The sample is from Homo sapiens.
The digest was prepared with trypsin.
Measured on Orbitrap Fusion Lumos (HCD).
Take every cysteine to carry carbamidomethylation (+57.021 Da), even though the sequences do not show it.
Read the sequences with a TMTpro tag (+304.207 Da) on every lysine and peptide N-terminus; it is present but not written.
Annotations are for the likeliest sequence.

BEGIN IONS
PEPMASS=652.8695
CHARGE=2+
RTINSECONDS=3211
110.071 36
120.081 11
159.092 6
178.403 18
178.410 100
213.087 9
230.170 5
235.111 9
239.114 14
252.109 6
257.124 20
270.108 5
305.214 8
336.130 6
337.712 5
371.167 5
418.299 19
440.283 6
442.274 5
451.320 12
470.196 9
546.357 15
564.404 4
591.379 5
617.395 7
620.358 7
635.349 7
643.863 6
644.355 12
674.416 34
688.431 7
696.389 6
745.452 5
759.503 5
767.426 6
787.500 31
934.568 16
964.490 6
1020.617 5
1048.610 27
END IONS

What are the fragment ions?
m/z 257.124: y2 +HT
m/z 371.167: y3 +N
m/z 418.299: b1 +L
m/z 546.357: b2 +Q
m/z 674.416: b3 +Q
m/z 787.500: b4 +L
m/z 934.568: b5 +F
m/z 1048.610: b6 +N
m/z 239.114: y2-H2O
m/z 759.503: a4
m/z 1020.617: a6
m/z 643.863: prec-H2O^2
m/z 644.355: prec-NH3^2
m/z 252.109: internal-NH
m/z 110.071: imm. H
m/z 120.081: imm. F
m/z 305.214: tag ion

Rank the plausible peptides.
{"LQQLFNHT": "confident"}